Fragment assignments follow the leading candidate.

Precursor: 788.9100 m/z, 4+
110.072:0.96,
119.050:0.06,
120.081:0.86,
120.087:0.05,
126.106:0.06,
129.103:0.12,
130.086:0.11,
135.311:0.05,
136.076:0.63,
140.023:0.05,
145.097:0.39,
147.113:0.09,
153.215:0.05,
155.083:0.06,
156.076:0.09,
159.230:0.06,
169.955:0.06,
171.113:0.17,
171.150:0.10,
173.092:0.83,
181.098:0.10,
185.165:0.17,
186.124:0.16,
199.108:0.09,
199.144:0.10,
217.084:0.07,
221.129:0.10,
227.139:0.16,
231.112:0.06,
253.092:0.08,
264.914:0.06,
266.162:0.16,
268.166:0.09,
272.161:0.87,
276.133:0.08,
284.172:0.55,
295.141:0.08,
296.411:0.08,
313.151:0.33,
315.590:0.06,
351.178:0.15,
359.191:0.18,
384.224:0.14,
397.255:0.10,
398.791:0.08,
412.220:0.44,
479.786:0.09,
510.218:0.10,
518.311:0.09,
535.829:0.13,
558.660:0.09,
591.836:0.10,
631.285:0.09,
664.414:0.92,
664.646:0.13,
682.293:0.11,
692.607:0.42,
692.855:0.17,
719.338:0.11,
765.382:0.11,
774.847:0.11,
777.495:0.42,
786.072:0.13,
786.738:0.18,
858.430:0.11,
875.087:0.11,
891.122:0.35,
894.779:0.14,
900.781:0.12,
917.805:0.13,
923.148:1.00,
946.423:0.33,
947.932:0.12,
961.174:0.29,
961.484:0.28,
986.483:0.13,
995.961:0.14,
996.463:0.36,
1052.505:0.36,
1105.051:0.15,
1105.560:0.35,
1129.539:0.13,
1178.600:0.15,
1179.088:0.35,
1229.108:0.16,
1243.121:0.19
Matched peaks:
| m/z | ion |
|---|---|
| 110.072 | imm. H |
| 120.081 | imm. F |
| 129.103 | y1-H2O |
| 130.086 | y1-NH3 |
| 145.097 | a2 |
| 147.113 | y1 |
| 155.083 | b2-H2O |
| 171.113 | int AV |
| 173.092 | b2 |
| 181.098 | int PT-H2O |
| 199.108 | int PT |
| 253.092 | int HD |
| 266.162 | y2-H2O |
| 268.166 | int LPG |
| 272.161 | b3 |
| 284.172 | y2 |
| 295.141 | int PTN-H2O |
| 313.151 | int PTN |
| 397.255 | y3 |
| 412.220 | int PTNV |
| 518.311 | int PGLIH |
| 535.829 | y10^2 |
| 664.414 | y6 |
| 777.495 | y7 |
| 891.122 | y24^3 |
| 961.174 | y26^3 |
| 1105.560 | y20^2 |
| 1179.088 | y21^2 |
Proposed peptides:
- TAVIPTNVFGPHDNFN(deam)IEDGHVLPGLIHK [40%]
- TAVIPTNVFGPHDN(deam)FNIEDGHVLPGLIHK [35%]
- TAVIPTN(deam)VFGPHDNFNIEDGHVLPGLIHK [10%]
Same sequence; the site is what is uncertain.
Source protein: GDP-L-fucose synthase (GFUS, Q13630) | Protein positions: 166-194 | Taxon: Homo sapiens

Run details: The sample was sourced from Homo sapiens. Dissociation method: HCD.